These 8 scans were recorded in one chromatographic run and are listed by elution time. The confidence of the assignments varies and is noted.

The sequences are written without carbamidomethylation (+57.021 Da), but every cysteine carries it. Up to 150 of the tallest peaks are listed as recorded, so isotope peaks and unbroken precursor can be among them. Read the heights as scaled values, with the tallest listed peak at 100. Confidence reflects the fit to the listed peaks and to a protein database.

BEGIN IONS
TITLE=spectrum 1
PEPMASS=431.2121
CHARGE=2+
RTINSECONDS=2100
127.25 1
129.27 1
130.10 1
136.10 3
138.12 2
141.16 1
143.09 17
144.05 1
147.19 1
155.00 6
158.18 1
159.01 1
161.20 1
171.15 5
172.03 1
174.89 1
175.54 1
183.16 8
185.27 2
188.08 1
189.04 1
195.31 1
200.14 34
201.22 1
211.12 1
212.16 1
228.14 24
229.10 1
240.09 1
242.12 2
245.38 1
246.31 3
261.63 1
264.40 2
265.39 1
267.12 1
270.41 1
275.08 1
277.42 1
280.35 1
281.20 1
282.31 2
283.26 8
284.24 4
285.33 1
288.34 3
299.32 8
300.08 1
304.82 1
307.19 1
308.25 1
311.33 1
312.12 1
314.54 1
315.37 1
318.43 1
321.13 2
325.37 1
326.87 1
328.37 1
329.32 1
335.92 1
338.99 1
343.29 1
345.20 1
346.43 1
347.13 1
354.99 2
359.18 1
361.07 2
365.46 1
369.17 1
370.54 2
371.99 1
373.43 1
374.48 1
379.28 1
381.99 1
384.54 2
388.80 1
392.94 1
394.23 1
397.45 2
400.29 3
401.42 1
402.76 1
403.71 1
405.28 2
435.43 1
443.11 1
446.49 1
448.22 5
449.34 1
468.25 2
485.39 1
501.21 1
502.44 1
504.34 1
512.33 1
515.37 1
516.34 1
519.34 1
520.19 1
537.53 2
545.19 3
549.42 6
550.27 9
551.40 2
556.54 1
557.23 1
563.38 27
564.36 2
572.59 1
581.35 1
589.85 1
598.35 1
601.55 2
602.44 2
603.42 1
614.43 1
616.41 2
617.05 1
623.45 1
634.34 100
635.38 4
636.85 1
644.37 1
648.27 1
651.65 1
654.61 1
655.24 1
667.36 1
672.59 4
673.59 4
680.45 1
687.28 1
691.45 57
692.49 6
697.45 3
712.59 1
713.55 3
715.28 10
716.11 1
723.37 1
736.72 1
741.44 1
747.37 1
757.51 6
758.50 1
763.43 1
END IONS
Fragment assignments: no assignments
Peptide matches: not identified

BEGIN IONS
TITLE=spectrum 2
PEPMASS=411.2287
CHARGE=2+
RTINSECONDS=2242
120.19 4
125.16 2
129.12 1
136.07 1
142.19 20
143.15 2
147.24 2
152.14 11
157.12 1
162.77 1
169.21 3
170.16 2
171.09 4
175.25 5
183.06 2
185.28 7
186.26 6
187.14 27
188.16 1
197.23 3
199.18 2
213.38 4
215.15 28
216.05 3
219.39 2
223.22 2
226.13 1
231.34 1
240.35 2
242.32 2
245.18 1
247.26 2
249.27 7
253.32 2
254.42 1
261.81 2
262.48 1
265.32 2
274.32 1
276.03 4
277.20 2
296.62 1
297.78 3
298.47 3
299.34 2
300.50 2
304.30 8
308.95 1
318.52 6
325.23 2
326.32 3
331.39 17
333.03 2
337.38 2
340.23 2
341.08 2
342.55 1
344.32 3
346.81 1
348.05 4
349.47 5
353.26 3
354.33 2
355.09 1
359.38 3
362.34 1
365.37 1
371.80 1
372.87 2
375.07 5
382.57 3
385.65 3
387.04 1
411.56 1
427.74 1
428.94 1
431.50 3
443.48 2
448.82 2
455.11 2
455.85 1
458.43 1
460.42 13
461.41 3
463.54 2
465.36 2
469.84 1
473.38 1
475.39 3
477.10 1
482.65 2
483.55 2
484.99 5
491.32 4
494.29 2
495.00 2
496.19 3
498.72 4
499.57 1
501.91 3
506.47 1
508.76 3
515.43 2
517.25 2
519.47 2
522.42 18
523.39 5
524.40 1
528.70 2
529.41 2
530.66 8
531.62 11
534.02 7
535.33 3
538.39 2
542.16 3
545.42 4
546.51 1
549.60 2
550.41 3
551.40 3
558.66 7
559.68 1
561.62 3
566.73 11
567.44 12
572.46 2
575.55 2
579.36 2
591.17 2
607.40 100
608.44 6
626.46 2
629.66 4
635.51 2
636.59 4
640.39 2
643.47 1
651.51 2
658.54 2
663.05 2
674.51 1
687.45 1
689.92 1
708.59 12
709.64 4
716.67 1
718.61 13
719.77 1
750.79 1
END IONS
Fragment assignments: 607.40 y5 | 215.15 b2 | 187.14 a2 | 331.39 y3 | 460.42 y4 | 708.59 y6 | 608.44 y5 M+1 | 175.25 y1 | 120.19 immonium F | 491.32 b4 | 709.64 y6 M+1 | 344.32 b3-H2O | 461.41 y4 M+1 | 197.23 b2-H2O
Peptide matches:
- LTFEGVR [65%]

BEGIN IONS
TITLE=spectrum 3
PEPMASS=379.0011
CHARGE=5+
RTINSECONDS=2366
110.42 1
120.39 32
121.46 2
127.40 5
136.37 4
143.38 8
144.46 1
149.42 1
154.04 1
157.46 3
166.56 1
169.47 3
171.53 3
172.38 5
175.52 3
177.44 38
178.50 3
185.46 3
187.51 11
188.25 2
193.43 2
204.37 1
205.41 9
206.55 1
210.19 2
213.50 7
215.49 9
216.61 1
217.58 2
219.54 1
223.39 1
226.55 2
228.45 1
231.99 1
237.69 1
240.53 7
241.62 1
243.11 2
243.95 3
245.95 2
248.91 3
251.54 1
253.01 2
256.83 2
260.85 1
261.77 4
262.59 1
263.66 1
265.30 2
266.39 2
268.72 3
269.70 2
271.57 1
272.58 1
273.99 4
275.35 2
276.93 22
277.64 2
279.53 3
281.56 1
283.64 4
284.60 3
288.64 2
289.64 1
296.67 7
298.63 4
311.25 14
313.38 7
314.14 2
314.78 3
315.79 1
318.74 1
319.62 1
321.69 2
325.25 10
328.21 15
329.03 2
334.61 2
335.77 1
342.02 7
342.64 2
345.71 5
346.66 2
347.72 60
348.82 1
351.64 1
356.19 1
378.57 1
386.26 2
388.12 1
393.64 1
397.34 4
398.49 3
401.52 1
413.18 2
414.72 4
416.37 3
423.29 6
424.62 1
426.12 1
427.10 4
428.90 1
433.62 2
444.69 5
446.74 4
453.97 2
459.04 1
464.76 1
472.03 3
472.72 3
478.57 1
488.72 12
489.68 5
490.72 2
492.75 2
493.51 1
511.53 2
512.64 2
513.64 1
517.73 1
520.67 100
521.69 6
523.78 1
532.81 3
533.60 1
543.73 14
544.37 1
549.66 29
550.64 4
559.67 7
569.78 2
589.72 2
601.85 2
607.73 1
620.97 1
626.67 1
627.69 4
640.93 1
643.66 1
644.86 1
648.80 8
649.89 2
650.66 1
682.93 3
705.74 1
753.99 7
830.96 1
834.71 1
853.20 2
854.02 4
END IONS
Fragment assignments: no assignments
Peptide matches: not identified

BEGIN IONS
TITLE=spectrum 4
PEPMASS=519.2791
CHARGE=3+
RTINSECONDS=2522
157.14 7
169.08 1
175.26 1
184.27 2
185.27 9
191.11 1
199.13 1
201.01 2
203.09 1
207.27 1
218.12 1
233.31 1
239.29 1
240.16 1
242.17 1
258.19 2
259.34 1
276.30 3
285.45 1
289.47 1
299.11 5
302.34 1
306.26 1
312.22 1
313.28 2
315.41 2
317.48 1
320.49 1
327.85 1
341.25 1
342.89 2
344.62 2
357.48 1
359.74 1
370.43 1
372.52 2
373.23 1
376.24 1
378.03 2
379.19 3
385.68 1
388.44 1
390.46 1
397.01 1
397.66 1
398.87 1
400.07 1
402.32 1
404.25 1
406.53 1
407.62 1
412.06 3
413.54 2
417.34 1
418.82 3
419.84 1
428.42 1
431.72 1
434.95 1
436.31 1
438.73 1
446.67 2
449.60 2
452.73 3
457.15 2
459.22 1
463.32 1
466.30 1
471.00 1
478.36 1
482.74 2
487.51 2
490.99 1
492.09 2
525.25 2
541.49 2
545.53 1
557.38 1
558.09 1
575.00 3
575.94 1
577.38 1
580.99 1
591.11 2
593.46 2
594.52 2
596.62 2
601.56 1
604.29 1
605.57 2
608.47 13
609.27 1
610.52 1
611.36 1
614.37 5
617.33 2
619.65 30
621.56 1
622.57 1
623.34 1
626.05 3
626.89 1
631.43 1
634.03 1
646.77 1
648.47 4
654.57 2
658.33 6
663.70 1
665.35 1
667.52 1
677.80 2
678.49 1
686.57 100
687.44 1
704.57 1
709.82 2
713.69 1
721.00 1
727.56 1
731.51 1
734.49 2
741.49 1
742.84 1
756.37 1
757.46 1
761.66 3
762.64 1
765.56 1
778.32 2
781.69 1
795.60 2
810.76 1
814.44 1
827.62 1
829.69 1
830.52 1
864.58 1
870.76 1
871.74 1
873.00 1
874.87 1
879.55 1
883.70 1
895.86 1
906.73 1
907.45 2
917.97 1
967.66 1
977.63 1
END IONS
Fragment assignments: no assignments
Peptide matches: no reliable match

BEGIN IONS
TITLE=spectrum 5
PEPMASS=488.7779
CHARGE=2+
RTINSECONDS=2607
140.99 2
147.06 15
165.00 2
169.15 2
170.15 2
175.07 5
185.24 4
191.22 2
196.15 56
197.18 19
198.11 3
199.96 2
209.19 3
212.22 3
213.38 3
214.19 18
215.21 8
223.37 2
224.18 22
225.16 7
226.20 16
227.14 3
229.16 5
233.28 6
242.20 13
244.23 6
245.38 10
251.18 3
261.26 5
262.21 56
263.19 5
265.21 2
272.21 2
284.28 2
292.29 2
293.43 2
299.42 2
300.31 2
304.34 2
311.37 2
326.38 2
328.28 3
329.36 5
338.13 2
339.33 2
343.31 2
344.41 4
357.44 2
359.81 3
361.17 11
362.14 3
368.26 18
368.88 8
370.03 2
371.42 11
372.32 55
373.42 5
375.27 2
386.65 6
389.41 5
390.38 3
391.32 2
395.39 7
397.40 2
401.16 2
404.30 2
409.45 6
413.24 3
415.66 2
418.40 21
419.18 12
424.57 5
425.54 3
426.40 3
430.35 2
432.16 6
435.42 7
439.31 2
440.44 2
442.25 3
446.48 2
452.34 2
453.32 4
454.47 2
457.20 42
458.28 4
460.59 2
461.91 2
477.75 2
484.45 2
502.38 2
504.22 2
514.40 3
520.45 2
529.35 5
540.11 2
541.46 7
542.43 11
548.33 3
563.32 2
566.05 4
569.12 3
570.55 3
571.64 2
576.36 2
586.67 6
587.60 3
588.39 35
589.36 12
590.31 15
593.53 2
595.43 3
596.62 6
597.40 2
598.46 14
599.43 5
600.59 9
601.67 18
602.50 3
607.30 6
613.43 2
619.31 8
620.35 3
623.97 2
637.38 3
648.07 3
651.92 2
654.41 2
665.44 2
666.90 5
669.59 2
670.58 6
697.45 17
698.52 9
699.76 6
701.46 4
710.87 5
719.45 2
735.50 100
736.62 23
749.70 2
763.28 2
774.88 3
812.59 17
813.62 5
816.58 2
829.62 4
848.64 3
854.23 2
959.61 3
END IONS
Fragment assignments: 735.50 y7 | 262.21 y2 | 372.32 b3-NH3 | 588.39 y6 | 736.62 y7 M+1 | 224.18 b2-H2O | 418.40 y4 | 368.26 y7++ | 214.19 a2 | 697.45 b7-H2O | 147.06 y1 | 598.46 b6-H2O | 242.20 b2 | 589.36 y6 M+1 | 542.43 b5-NH3 | 361.17 y3 | 698.52 b7-H2O M+1 | 541.46 b5-H2O | 373.42 b3-NH3 M+1 | 362.14 y3 M+1
Peptide matches:
- QIFLGGVDK [90%]

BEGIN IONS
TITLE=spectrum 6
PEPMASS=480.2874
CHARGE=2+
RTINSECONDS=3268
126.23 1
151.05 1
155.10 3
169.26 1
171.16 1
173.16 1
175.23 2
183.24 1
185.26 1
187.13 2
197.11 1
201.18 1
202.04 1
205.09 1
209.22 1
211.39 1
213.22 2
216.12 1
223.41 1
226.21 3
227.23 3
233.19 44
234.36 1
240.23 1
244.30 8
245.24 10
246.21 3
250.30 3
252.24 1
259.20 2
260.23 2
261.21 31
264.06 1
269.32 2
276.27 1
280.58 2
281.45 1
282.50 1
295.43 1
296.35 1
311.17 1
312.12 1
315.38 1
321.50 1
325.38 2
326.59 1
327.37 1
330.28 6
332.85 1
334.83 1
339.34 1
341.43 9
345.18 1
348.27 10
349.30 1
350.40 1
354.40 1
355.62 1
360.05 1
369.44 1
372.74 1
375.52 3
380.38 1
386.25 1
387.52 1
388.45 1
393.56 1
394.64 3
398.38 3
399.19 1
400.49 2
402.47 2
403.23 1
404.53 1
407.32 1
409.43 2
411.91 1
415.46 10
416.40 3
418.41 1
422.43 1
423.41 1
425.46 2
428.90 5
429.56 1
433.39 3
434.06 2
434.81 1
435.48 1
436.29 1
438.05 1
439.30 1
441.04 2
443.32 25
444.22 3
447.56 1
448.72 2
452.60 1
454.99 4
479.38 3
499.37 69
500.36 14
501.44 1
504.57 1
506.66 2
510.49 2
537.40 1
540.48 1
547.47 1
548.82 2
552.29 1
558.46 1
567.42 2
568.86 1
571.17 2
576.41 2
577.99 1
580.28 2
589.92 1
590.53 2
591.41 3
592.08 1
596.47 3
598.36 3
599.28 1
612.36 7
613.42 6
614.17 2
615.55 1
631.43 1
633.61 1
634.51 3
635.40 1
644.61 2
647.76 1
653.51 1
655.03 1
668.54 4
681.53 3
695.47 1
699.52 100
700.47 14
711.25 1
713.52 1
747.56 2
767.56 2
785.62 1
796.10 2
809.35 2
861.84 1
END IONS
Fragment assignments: 699.52 y6 | 499.37 y4 | 233.19 a2 | 261.21 b2 | 443.32 b4-H2O | 700.47 y6 M+1 | 500.36 y4 M+1 | 348.27 b3 | 341.43 y6-H2O++ | 612.36 y5 | 330.28 b3-H2O | 668.54 b6-H2O | 444.22 b4-H2O M+1 | 250.30 y4++ | 681.53 y6-H2O
Peptide matches:
- FLSLPQVR [75%]

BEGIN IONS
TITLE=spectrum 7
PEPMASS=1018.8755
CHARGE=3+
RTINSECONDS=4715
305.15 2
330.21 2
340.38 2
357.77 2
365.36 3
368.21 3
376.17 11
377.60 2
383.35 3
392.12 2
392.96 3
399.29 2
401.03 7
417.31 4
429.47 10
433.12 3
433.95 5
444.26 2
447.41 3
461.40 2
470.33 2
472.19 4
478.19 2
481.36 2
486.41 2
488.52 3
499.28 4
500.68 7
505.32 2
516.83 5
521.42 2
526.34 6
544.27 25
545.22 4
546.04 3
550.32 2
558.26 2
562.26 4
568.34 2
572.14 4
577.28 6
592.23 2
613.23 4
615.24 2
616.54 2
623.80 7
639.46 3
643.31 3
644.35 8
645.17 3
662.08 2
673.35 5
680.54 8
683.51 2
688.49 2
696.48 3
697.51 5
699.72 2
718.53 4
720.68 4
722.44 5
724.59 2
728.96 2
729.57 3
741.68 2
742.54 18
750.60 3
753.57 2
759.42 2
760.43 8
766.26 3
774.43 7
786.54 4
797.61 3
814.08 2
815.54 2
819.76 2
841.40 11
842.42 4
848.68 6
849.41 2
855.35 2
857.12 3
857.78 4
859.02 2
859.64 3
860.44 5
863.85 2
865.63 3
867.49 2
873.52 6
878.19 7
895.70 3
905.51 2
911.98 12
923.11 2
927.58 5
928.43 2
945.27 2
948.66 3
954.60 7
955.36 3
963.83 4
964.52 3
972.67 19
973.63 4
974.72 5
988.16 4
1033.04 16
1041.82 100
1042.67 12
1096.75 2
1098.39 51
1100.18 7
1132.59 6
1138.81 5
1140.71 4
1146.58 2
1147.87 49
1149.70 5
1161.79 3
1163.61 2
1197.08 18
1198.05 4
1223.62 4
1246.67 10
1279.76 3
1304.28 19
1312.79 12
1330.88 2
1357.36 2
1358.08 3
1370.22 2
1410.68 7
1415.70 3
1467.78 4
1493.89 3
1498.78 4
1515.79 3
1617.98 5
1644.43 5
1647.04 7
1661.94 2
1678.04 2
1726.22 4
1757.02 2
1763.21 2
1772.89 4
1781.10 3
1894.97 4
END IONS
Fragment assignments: 1041.82 y18++ or b18++ | 1098.39 b19++ | 972.67 b9 or y9 | 742.54 y13++ | 1033.04 b18-H2O++ or y18-H2O++ | 841.40 y8-H2O | 526.34 b5 | 673.35 b6
Peptide matches:
- GLLKNFLGEHPHDLIQNRLAEESAPQK [70%]

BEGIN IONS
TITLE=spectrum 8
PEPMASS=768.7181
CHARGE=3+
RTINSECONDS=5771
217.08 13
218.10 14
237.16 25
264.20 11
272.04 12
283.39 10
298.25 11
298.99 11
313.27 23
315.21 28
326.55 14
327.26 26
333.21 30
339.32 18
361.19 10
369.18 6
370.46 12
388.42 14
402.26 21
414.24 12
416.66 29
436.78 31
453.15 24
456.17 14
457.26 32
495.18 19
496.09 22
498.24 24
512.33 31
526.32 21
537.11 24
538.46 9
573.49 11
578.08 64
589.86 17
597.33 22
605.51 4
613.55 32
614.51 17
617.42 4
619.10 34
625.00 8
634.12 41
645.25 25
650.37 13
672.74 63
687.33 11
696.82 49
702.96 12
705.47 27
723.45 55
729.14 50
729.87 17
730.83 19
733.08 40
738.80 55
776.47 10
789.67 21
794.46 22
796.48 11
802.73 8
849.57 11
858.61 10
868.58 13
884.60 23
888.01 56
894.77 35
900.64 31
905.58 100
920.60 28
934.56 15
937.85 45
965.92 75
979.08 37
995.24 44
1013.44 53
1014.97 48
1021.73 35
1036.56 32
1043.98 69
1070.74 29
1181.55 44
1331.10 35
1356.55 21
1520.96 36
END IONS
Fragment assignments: no assignments
Peptide matches: unidentified

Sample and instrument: The specimen is from Sus scrofa domesticus. The study characterises the proteomes of boar epididymal spermatozoa, ejaculated spermatozoa and seminal plasma to identify seminal plasma proteins bound to ejaculated sperm. Pooled samples from several boars were separated by SDS-PAGE into 20 gel bands each, and each band was analysed by nanoLC-MS/MS, in technical triplicate for the sperm samples. SDS protein extraction, SDS-PAGE (4-20%) cut into 20 bands, in-gel digestion, C18 zip-tip cleanup; nanoLC (PepMap C18 50 cm, 90 min gradient) on LTQ Orbitrap Velos, positive DDA top-20 CID. Sample conditions: strain: Pietrain; material: epididymal spermatozoa; health: mature fertile; fraction: gel band 14; extract: SDS extraction, SDS-PAGE in-gel tryptic digest. Digested with trypsin. Fragmentation: CID; instrument: LTQ Orbitrap Velos. The fragment scans are low resolution (about ±0.5 m/z).